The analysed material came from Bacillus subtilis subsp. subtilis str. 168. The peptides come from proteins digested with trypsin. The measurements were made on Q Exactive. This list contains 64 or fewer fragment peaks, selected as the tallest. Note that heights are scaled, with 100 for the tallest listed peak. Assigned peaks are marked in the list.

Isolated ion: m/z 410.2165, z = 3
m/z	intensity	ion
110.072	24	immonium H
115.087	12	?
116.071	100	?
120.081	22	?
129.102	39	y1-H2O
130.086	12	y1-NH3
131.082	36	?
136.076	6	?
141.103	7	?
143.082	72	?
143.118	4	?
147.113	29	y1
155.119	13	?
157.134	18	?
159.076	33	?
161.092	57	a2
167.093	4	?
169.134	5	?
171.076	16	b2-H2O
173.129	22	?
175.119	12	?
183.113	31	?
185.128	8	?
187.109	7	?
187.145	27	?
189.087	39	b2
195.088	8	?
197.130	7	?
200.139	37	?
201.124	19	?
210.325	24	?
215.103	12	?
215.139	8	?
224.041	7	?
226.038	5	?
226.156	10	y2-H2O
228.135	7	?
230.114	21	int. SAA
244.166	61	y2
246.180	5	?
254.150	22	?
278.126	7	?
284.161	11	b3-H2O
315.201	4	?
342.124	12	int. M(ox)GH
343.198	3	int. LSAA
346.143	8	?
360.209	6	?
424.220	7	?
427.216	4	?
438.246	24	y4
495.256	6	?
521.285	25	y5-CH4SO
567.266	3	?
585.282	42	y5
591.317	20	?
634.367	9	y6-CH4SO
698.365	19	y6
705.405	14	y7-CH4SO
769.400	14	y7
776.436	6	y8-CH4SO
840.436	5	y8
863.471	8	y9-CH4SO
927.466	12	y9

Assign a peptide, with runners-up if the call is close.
{"STLSAAIM(ox)GHPK": "99%"}

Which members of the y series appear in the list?
y1, y2, y4, y5, y6, y7, y8 and y9.

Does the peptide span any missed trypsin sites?
Missed cleavages: none.

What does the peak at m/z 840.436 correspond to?
m/z 840.436, ion y8, the last 8 residues (AAIMGHPK), charge 1+.